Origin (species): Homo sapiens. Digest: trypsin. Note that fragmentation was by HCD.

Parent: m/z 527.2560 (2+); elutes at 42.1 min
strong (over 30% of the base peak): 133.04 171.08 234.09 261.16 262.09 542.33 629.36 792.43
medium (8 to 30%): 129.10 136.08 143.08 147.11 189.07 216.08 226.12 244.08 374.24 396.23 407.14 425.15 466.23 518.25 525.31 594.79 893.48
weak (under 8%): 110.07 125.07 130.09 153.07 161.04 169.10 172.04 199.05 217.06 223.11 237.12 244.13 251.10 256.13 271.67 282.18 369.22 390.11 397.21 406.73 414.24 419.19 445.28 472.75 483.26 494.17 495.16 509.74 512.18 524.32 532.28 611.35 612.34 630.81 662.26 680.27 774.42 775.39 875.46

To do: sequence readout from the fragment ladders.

The neutral mass is 1052.497 Da for the 2+ precursor at m/z 527.2560.

y ions in order from the C-terminus, measured from water plus a proton (19.018):
y1 147.11: +128.09 = K
y2 261.16: +114.05 = N
y3 374.24: +113.08 = L/I
y4 445.28: +71.04 = A
y5 542.33: +97.05 = P
y6 629.36: +87.03 = S
y7 792.43: +163.07 = Y
y8 893.48: +101.05 = T
Going from the last y ion to the whole peptide (MH+): 160.02 = C(+57.02)

The b series is read from the N-terminus and starts from a proton (1.007):
b2 262.09: +261.08 = tentatively C(+57.02) + T, or M(+15.99) + N, order unknown
b3 425.15: +163.06 = Y
b4 512.18: +87.03 = S
b6 680.27: +168.09 = tentatively A + P, order unknown
Gap between the last b ion and the whole peptide (MH+, less water): 355.22 = an unread stretch

The matched peptide is C[Carbamidomethyl]TYSPALNK, calculated mass 1052.496 Da. Telling L from I takes more than these masses.

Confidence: secure
Matched peaks: 129.10 (y1-H2O), 130.09 (y1-NH3), 133.04 (a1), 136.08 (immonium Y), 147.11 (y1), 169.10 (internal PA), 223.11 (internal YS-CO), 234.09 (a2), 244.08 (b2-H2O), 244.13 (y2-NH3), 251.10 (internal YS), 256.13 (internal SPA), 261.16 (y2), 262.09 (b2), 271.67 (y5^2), 282.18 (internal PAL), 369.22 (internal SPAL), 374.24 (y3), 396.23 (internal PALN), 407.14 (b3-H2O), 419.19 (internal YSPA), 425.15 (b3), 445.28 (y4), 494.17 (b4-H2O), 512.18 (b4), 518.25 (precursor-H2O^2), 525.31 (y5-NH3), 542.33 (y5), 611.35 (y6-H2O), 612.34 (y6-NH3), 629.36 (y6), 662.26 (b6-H2O), 680.27 (b6), 774.42 (y7-H2O), 792.43 (y7), 875.46 (y8-H2O), 893.48 (y8)